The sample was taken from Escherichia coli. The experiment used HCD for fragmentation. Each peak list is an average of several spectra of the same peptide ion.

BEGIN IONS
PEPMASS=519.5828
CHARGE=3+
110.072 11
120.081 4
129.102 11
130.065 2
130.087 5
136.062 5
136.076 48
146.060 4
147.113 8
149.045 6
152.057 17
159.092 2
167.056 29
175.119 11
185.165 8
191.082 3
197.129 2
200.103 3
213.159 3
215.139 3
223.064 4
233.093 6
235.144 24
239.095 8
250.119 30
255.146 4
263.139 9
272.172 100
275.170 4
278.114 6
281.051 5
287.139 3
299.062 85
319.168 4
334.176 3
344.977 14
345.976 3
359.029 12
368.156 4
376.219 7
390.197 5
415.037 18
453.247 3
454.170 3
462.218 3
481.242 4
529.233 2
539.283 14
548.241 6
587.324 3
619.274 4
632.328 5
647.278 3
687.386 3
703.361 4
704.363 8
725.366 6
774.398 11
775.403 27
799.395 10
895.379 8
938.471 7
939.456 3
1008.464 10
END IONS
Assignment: NYLTEHPEATD[Methyl]PR, low, 45% / NYLTEHPE[Methyl]ATDPR, low, 45%
Localization is not certain.
Taxon: Escherichia coli
What each peak is, taking the likeliest candidate: 272.172 -> y2+; 136.076 -> imm. Y; 250.119 -> a2+; 110.072 -> imm. H; 175.119 -> y1+; 799.395 -> y7+; 278.114 -> b2+; 481.242 -> internal-LTEH; 368.156 -> internal-TEH; 255.146 -> y2-NH3+